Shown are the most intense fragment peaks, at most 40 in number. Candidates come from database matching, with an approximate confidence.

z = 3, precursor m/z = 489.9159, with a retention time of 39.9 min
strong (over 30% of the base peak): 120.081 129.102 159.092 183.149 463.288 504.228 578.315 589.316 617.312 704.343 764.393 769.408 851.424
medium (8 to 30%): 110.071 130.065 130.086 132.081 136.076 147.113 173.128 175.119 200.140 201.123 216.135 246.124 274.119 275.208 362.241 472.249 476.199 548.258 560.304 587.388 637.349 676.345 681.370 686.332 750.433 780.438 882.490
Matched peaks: no assignments
Sequence: no reliable match
Measured neutral mass: 1466.726 Da

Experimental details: In terms of species, the sample is from Homo sapiens. Recorded for this sample: strain: HEK293T; material: cells; genotype: overexpression of Flag-tagged Amuc_2172; treatment: bait: Flag-Amuc_2172; extract: anti-Flag immunoprecipitation. Proteolysis: trypsin. MS2 spectra: HCD, acquired on Orbitrap Fusion Lumos.